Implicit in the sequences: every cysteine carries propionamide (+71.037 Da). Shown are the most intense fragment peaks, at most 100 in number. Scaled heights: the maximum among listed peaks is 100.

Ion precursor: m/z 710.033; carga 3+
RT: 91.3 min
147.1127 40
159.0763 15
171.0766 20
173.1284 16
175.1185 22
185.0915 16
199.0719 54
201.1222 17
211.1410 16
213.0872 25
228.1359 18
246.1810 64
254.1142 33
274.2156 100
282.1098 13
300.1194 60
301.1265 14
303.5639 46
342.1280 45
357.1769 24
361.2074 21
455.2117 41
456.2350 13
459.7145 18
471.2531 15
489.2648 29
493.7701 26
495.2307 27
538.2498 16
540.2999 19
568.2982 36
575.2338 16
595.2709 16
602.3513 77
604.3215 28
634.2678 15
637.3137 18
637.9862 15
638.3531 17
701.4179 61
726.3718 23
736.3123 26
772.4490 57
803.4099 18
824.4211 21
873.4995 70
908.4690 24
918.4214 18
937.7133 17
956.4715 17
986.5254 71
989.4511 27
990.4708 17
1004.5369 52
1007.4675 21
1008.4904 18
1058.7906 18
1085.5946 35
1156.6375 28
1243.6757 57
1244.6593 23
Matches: no reliable match
Observed mass: 2127.077 Da

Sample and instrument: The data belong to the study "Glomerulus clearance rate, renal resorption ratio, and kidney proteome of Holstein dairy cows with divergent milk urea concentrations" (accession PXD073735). Organism of origin: Bos taurus. Recorded for this sample: strain: German Holstein; material: kidney cortex and medulla; medium: total mixed ration, 15% crude protein. Cleaved with trypsin. Instrument of acquisition: Q Exactive HF.